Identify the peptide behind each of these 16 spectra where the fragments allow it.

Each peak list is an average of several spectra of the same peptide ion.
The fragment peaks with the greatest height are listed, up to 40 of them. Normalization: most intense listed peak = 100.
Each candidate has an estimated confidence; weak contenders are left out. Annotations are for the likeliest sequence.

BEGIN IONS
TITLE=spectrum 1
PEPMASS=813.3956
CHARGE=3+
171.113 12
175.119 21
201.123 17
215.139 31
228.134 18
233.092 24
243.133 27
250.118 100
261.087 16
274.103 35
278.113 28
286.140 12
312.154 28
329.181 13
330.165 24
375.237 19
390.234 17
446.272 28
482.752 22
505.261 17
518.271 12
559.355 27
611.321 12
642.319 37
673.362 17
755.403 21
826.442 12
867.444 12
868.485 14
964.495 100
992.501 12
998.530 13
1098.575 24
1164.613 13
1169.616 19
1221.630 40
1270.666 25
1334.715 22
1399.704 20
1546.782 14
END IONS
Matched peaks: y4 390.23, y5 +D 505.26, y6 +H 642.32, y7 +L 755.40, y8 +L 868.49, y10 +TE 1098.58, y11 +A 1169.62, y12 +T 1270.67, y13 +E 1399.70, y14 +F 1546.78, b2 +NY 278.11, b2-NH3 261.09, a2 250.12, int(TGD) 274.10, int(GDI) 286.14
Top candidate: NYTGDILN[Deamidated]FETATELLHDSGVK
Assignment confidence: very high
Runners-up: -
Mods: deamidation on N8
Matched intensity: 41%
Source protein: PEP-dependent dihydroxyacetone kinase, dihydroxyacetone-binding subunit DhaK (dhaK, P76015)

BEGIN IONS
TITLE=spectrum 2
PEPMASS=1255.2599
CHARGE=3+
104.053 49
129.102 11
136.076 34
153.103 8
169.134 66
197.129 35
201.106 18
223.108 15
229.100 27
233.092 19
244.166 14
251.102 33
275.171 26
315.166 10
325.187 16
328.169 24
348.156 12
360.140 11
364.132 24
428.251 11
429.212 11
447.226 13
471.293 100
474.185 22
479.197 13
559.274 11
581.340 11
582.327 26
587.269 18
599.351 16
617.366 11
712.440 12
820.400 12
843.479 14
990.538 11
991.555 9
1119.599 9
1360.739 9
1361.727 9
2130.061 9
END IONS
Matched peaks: y8 820.40, b3 +NTV 315.17, b4 +L 428.25, y1-H2O 129.10, imm(M) 104.05, imm(Y) 136.08
Top candidate: NTVLMPSYVNIGAYVDEGTM[Oxidation]VDTWATVGSC[Carbamidomethyl]AQIGK
Assignment confidence: low
Runners-up: NTVLM[Oxidation]PSYVNIGAYVDEGTMVDTWATVGSC[Carbamidomethyl]AQIGK - very low
Positional isomers that this scan does not fully resolve.

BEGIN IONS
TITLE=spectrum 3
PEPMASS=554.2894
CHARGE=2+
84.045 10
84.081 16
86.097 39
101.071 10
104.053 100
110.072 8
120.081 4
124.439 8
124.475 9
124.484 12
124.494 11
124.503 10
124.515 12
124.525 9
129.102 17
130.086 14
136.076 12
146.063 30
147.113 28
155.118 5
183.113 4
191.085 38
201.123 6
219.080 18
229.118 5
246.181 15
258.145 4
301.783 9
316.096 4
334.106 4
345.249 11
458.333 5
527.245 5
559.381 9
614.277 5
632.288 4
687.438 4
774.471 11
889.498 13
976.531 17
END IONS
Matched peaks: y1 +K 147.11, y2 +V 246.18, y3 +V 345.25, y4 +L 458.33, y5 +T 559.38, y6 +Q 687.44, y7 +S 774.47, y8 +D 889.50, y9 +S 976.53, b2 +MS 219.08, b3 +D 334.11, y1-H2O 129.10, y1-NH3 130.09, b3-H2O 316.10, a2 191.09, imm(Q-NH3) 84.05, imm(K-NH3) 84.08, imm(L/I) 86.10, imm(Q) 101.07, imm(M) 104.05
Top candidate: MSDSQTLVVK
Assignment confidence: very high
Runners-up: -
Mods: none
Matched intensity: 69%
Source protein: Glutamate 5-kinase (proB, P0A7B5)

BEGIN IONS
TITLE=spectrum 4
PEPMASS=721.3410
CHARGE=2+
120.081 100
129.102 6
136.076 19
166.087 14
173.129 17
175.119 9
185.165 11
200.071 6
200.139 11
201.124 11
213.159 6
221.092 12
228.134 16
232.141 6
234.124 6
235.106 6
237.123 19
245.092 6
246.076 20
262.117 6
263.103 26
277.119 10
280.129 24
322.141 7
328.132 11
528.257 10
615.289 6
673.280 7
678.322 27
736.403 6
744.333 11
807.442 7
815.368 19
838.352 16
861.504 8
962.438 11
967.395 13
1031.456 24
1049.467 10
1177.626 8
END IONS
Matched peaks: y1 +F 166.09, y2 +N 280.13, b2 +NL 228.13, b4 +YH 528.26, b5 +S 615.29, b6 +E 744.33, b7 +A 815.37, b8 +F 962.44, b9 +S 1049.47, y2-H2O 262.12, y2-NH3 263.10, b9-H2O 1031.46, a2 200.14, int(SI-CO) 173.13, int(SI) 201.12, int(FS) 235.11, imm(F) 120.08, imm(Y) 136.08
Top candidate: NLYHSEAFSINF
Assignment confidence: very high
Runners-up: -
Mods: none
Matched intensity: 60%

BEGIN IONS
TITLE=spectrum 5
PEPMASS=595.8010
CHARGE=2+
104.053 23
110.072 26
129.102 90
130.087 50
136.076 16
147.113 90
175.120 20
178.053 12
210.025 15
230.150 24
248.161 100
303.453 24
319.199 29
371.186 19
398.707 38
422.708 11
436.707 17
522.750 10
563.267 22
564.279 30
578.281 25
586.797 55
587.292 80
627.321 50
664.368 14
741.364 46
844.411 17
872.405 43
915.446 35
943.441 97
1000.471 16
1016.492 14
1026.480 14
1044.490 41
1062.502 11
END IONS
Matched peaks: y1 +K 147.11, y2 +T 248.16, y3 +A 319.20, y5 +NM 564.28, b5 627.32, b6 +N 741.36, b6++ 371.19, b7 +M 872.41, b7++ 436.71, b8 +A 943.44, b9 +T 1044.49, b9++ 522.75, y1-H2O 129.10, y1-NH3 130.09, y2-H2O 230.15, b9-H2O 1026.48, a7 844.41, a8 915.45, a9 1016.49, precursor-H2O++ 586.80, precursor-NH3++ 587.29, imm(M) 104.05
Top candidate: NQRLDNMATK
Assignment confidence: very high
Runners-up: -
Mods: none
Matched intensity: 80%
Source protein: Major outer membrane lipoprotein Lpp (lpp, P69776)

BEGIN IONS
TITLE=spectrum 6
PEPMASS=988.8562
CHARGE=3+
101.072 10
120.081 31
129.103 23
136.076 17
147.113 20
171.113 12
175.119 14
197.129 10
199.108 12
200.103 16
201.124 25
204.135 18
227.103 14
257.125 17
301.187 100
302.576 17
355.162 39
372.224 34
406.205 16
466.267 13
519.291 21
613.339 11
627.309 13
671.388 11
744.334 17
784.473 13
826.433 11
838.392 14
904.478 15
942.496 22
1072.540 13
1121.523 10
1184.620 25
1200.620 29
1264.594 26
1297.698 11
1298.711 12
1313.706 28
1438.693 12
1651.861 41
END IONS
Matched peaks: y1 +K 147.11, y4 +GYV 466.27, y5 +F 613.34, y8 +SEL 942.50, y10 +LE 1184.62, y11 +L 1297.70, y14 +PEQ 1651.86, y14++ 826.43, b6 671.39, b7 +I 784.47, b11 1200.62, b12 +I 1313.71, y1-H2O 129.10, int(PEQ) 355.16, imm(Q) 101.07, imm(F) 120.08, imm(Y) 136.08, y11 M+1 1298.71
Top candidate: NKPFIAINC[Carbamidomethyl]AAIPEQLLESELFGYVK
Assignment confidence: high
Runners-up: -
Mods: carbamidomethylation on C9
Matched intensity: 45%
Source protein: Putative uric acid sigma-54-dependent transcriptional regulator UacR (uacR, Q46802)

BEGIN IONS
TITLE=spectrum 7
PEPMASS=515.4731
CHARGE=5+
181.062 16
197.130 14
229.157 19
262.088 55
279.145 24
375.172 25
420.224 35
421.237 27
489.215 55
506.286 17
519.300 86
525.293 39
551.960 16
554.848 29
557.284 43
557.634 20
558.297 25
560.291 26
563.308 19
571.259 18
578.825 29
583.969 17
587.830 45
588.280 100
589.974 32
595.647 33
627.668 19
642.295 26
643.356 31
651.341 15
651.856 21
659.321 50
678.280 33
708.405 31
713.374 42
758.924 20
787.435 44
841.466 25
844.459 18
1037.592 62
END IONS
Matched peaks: y4 420.22, y5 +H 557.28, y5++ 279.15, y7 +GV 713.37, y8 +K 841.47, y8++ 421.24, y10 +PV 1037.59, y10++ 519.30, y11++ +H 587.83, y12++ +Q 651.86, y13++ +L 708.41, y14++ +T 758.92, y14+++ 506.29, y15++ +G 787.44, y15+++ 525.29, y16++ +N 844.46, y16+++ 563.31, b2 +NM[Oxidation] 262.09, b3 +I 375.17, b4 +N 489.22, b5 +V 588.28, b6 +A 659.32, y11-H2O++ 578.83, b5-NH3 571.26, b6-NH3 642.30, a5 560.29, int(PV) 197.13, y5 M+1 558.30
Top candidate: NM[Oxidation]INVALNNGTLQHPVKGVHTGSR
Assignment confidence: very high
Runners-up: -
Mods: oxidation on M2
Matched intensity: 78%
Source protein: Small ribosomal subunit protein uS5 (rpsE, P0A7W1)

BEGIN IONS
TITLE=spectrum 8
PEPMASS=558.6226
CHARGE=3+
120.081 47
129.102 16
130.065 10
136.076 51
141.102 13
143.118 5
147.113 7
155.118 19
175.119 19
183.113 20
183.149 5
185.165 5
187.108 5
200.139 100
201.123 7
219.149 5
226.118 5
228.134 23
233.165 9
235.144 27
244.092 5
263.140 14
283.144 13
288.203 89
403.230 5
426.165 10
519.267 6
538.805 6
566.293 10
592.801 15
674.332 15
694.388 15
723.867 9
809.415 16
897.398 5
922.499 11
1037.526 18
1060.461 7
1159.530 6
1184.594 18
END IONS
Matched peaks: y1 +R 175.12, y2 +I 288.20, y3 +D 403.23, y4 +Y 566.29, y5 +K 694.39, y6 +D 809.42, y7 +L 922.50, y8 +D 1037.53, y8++ 519.27, y9 +F 1184.59, y9++ 592.80, y10++ +Y 674.33, y11++ +V 723.87, b2 +NI 228.13, a2 200.14, int(VY-CO) 235.14, int(VY) 263.14, int(YFD) 426.17, imm(F) 120.08, imm(Y) 136.08
Top candidate: NIVYFDLDKYDIR
Assignment confidence: very high
Runners-up: -
Mods: none
Matched intensity: 75%
Source protein: Peptidoglycan-associated lipoprotein (pal, P0A912)

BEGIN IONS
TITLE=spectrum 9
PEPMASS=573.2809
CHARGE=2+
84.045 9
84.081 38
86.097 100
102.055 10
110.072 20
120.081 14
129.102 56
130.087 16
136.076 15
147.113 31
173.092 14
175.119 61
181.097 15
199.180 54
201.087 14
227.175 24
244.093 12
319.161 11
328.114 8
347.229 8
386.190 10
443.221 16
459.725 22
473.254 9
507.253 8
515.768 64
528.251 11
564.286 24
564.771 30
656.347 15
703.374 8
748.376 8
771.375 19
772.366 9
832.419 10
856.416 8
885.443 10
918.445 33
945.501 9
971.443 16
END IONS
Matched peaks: y1 +R 175.12, y8++ 515.77, b2 +N[Deamidated]Q 244.09, b7 856.42, b8 +D 971.44, y6-H2O 771.38, y6-NH3 772.37, y6-H2O++ 386.19, y7-NH3 885.44, y7-NH3++ 443.22, y8-NH3++ 507.25, precursor-NH3++ 564.77, imm(E-H2O) 84.05, imm(L/I) 86.10, imm(E) 102.06
Top candidate: N[Deamidated]QLRDEVDR
Assignment confidence: very high
Runners-up: -
Mods: deamidation on N1
Matched intensity: 44%
Source protein: RNA polymerase-binding transcription factor DksA (dksA, P0ABS1)

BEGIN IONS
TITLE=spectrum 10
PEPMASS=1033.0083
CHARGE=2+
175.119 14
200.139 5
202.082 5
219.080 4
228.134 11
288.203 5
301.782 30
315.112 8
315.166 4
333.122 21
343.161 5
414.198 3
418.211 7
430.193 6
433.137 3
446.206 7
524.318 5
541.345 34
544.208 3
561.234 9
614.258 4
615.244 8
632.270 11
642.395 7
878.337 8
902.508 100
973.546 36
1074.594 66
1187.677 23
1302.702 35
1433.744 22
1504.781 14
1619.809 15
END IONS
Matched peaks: y1 +R 175.12, y2 +L 288.20, y5 +PGV 541.35, y6 +T 642.40, y8 +PY 902.51, y9 +A 973.55, y10 +T 1074.59, y11 +I 1187.68, y12 +D 1302.70, y13 +M 1433.74, y14 +A 1504.78, y15 +D 1619.81, b2 +MS 219.08, b3 +N 333.12, b4 +L 446.21, b5 +D 561.23, b6 +A 632.27, b8 +MD 878.34, y5-NH3 524.32, b3-H2O 315.11, b5-NH3 544.21, b6-H2O 614.26, b6-NH3 615.24, a4 418.21, int(NL-CO) 200.14, int(SN) 202.08, int(NL) 228.13, int(SNL) 315.17, int(NLD) 343.16, int(NLDA) 414.20, int(SNLD) 430.19, int(DAMD) 433.14
Top candidate: MSNLDAMDITAPYTPGVLR
Assignment confidence: very high
Runners-up: -
Mods: none
Matched intensity: 94%
Source protein: Uncharacterized protein YidR (yidR, P31455)

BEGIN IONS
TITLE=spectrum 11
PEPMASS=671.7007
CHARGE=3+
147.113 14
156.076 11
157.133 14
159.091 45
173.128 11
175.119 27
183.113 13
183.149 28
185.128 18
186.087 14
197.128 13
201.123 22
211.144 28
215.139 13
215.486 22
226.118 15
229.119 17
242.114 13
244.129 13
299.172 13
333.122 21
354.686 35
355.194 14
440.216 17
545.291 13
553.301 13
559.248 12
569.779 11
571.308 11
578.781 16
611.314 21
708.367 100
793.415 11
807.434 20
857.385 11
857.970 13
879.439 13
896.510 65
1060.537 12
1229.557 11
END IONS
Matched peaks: y1 +R 175.12, y15++ 857.97, b2 +NA 186.09, b3 +L 299.17, imm(W) 159.09
Top candidate: NALVNLGNSKDWDALVKR
Assignment confidence: low
Runners-up: -

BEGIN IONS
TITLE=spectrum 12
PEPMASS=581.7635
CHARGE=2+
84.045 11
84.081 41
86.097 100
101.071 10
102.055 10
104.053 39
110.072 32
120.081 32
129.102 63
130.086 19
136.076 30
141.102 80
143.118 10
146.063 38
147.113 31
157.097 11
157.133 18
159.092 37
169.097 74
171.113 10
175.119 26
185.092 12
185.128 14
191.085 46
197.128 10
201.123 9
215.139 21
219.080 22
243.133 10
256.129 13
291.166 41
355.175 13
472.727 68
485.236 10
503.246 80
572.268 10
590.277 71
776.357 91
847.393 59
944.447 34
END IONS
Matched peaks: y1 +K 147.11, y3 +GS 291.17, y5 +PD 503.25, y6 +S 590.28, y7 +W 776.36, y8 +A 847.39, y9 +P 944.45, y9++ 472.73, b2 +MS 219.08, y1-H2O 129.10, y1-NH3 130.09, y5-H2O 485.24, y6-H2O 572.27, a2 191.09, int(PA-CO) 141.10, int(SP-CO) 157.10, int(PA) 169.10, int(SP) 185.09, int(SPA) 256.13, int(PAW) 355.18, imm(K-NH3) 84.08, imm(M) 104.05, imm(W) 159.09
Top candidate: MSPAWSPDGSK
Assignment confidence: very high
Runners-up: -
Mods: none
Matched intensity: 71%
Source protein: Tol-Pal system protein TolB (tolB, P0A855)

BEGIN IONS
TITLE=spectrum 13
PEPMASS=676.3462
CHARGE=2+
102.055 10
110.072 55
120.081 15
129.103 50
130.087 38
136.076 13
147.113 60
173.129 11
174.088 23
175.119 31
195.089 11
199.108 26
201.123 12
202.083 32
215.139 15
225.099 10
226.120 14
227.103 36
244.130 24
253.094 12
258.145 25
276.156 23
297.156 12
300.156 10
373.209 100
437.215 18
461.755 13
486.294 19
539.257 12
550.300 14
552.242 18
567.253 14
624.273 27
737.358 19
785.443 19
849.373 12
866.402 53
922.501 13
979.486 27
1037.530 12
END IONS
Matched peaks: y1 +K 147.11, y2 +E 276.16, y3 +P 373.21, y4 +L 486.29, y7 +GIE 785.44, y8 +H 922.50, y8++ 461.76, y9 +D 1037.53, b2 +NS 202.08, b5 +LDH 567.25, b6 +G 624.27, b7 +I 737.36, b8 +E 866.40, b9 +L 979.49, y1-H2O 129.10, y1-NH3 130.09, y2-H2O 258.15, b3-H2O 297.16, b8-NH3 849.37, a2 174.09, a5 539.26, int(SL-CO) 173.13, int(HG) 195.09, int(PE-CO) 199.11, int(SL) 201.12, int(DH-CO) 225.10, int(PE) 227.10, int(DH) 253.09, int(GIE) 300.16, int(HGIE) 437.22, imm(E) 102.06, imm(H) 110.07
Top candidate: NSLDHGIELPEK
Assignment confidence: very high
Runners-up: -
Mods: none
Matched intensity: 85%
Source protein: Chemotaxis protein CheA (cheA, P07363)

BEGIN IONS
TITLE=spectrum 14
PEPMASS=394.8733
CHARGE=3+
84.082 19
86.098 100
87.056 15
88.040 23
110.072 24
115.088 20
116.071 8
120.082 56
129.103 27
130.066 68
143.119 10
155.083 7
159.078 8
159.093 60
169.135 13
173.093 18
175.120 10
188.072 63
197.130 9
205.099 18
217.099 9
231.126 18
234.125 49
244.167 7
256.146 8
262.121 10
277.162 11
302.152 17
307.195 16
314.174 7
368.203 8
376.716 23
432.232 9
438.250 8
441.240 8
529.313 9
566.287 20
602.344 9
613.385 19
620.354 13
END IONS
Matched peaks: y1 +W 205.10, y2 +P 302.15, b2 +NF 262.12, b8++ 441.24, b5-H2O 566.29, b8-H2O++ 432.23, a1 87.06, a2 234.13, imm(K-NH3) 84.08, imm(H) 110.07, imm(F) 120.08, imm(W) 159.09
Top candidate: NFGKHPVTPW
Assignment confidence: high
Runners-up: -
Mods: none
Matched intensity: 36%
Source protein: Large ribosomal subunit protein uL2 (rplB, P60422)

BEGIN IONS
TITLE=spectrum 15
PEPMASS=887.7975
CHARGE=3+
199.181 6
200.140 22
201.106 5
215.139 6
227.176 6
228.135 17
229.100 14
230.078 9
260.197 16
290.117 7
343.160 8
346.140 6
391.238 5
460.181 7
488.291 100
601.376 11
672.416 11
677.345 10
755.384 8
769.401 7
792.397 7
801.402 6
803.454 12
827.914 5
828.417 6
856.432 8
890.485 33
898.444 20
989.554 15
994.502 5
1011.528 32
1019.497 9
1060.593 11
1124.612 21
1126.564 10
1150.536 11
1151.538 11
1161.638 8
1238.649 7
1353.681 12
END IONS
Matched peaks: y2 +LK 260.20, y3 +M 391.24, y4 +P 488.29, y5 +I 601.38, y6 +A 672.42, y7 +M 803.45, y8 +S 890.49, y9 +V 989.55, y10 +A 1060.59, y11 +T 1161.64, b2 +NL 228.14, b7 769.40, b8 +E 898.44, b9 +I 1011.53, b10 +I 1124.61, b11 +N 1238.65, b12 +D 1353.68, b12++ 677.35, b14++ +FT 801.40, b9-NH3 994.50, b14-H2O++ 792.40, b15-H2O++ 827.91, a2 200.14, int(II-CO) 199.18, int(PM-CO) 201.11, int(II) 227.18, int(PM) 229.10, int(ND) 230.08, int(SMA) 290.12, int(IND) 343.16, b15-H2O++ M+1 828.42
Top candidate: NLGFSHLEIINDFTAVSMAIPMLK
Assignment confidence: very high
Runners-up: -
Mods: none
Matched intensity: 86%
Source protein: Glucokinase (glk, P0A6V8)

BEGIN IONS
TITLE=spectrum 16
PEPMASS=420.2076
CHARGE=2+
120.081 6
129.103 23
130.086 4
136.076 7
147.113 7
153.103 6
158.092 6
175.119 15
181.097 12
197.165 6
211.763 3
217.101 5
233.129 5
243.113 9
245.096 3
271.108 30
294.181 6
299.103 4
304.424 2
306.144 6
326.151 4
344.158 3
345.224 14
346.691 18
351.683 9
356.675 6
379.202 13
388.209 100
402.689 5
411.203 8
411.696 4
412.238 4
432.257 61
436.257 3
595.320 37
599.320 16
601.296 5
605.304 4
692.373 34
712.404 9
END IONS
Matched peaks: y1 +R 175.12, y3 +GL 345.22, y4 +S 432.26, y5 +Y 595.32, y6 +P 692.37, y6++ 346.69, b2 +M[Oxidation]P 245.10, y1-NH3 158.09, b2-CH4SO 181.10, b3-CH4SO 344.16, b6-CH4SO 601.30, a2 217.10, precursor-CH4SO++ 388.21, precursor-H2O++ 411.20, precursor-NH3++ 411.70, imm(Y) 136.08
Top candidate: M[Oxidation]PYSGLR
Assignment confidence: very high
Runners-up: -
Mods: oxidation on M1
Matched intensity: 63%
Source protein: RNA polymerase-associated protein RapA (rapA, P60240)

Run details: The sample was sourced from Escherichia coli. The data were collected using HCD fragmentation.